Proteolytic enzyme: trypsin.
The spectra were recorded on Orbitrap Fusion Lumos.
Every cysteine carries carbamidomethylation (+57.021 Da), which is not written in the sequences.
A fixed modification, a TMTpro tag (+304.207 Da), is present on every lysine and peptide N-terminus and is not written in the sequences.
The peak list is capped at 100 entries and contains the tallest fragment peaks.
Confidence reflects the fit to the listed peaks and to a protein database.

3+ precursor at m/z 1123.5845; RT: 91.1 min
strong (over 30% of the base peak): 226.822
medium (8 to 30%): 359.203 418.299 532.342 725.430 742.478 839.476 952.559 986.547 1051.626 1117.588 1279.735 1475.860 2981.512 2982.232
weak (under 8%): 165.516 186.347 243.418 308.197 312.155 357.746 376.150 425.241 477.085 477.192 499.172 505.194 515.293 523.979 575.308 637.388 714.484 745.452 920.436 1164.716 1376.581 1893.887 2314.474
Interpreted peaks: 312.155 [int PVD] | 359.203 [y3] | 376.150 [int PYD] | 418.299 [b1] | 425.241 [int PVDI] | 505.194 [int PYDE] | 515.293 [y5] | 532.342 [b2] | 637.388 [int PVDIVL] | 714.484 [a4] | 725.430 [y7] | 742.478 [b4] | 839.476 [y8] | 952.559 [y9] | 986.547 [b6] | 1051.626 [y10] | 1117.588 [b7] | 1164.716 [y11] | 1279.735 [y12] | 1475.860 [y14] | 1893.887 [b14]
Best hit: INPIEDMPYDENGTPVDIVLNPLGVPSR, 0.99
Precursor mass error: +0.7 ppm
Matched intensity: 60%
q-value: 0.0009
Residues the ladder does not order: P3-I4, E5-D6, P8-T14, P15-V16, P22-L23, G24-V25, P26-R28